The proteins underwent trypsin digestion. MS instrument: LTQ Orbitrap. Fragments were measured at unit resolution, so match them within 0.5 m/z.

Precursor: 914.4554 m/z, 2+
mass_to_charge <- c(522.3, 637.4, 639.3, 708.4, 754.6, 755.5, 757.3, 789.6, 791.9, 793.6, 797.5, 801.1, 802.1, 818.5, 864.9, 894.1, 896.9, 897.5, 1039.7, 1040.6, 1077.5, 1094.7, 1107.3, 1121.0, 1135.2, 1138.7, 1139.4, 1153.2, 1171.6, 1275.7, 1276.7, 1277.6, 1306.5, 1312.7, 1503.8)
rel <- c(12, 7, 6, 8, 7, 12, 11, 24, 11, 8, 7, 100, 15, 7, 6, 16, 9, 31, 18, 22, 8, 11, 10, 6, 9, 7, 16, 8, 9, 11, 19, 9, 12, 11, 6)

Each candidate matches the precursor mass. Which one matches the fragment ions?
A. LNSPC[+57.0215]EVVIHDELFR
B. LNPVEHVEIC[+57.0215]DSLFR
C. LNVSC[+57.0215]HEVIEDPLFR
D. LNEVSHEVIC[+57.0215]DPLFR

LNPVEHVEIC[+57.0215]DSLFR, choice B.

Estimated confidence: 99%
Identified fragments: 522.3 = y4; 637.4 = y5; 789.6 = b7; 797.5 = y6; 801.1 = y13++; 818.5 = b14-H2O++; 1039.7 = y8; 1138.7 = y9; 1275.7 = y10; 1306.5 = b11; 1503.8 = y12